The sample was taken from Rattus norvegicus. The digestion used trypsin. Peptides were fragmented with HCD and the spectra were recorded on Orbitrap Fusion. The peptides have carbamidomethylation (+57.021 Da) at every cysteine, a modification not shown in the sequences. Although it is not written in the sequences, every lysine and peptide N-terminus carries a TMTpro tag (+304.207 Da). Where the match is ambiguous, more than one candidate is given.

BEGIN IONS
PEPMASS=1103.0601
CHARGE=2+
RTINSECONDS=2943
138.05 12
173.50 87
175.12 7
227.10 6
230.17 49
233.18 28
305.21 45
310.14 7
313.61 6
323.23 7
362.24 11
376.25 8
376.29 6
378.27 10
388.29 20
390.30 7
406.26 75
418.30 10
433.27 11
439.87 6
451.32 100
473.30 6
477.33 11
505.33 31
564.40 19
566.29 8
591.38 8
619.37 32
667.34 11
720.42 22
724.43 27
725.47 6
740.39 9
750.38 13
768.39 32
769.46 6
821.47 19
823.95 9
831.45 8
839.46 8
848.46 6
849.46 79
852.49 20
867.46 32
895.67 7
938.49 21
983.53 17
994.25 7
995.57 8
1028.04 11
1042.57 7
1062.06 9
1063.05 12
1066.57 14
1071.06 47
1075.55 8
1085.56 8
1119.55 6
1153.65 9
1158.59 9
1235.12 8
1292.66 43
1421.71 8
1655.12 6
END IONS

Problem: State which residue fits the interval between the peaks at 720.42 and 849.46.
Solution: Gap 129.04: glutamate (E), residue mass 129.04.

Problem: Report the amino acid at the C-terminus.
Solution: K, that is, lysine.

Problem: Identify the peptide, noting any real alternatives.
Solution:
1) TVNTEPEM[Oxidation]MQCLK 95%

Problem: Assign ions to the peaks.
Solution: {"451.32": "y1+", "564.40": "y2+", "724.43": "y3+", "852.49": "y4+", "983.53": "y5+", "406.26": "b1+", "505.33": "b2+", "619.37": "b3+", "720.42": "b4+", "849.46": "b5+", "1075.55": "b7+", "1066.57": "y6-CH4SO+", "1292.66": "y8-CH4SO+", "1421.71": "y9-CH4SO+", "831.45": "b5-H2O+", "1158.59": "b8-CH4SO+", "378.27": "a1+", "477.33": "a2+", "591.38": "a3+", "821.47": "a5+", "1071.06": "p-CH4SO++", "305.21": "whole tag"}

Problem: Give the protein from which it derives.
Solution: Kinesin-like protein KIF21A (Kif21a, D3ZCG2), residues 194 to 206 (shared; other genes: 1).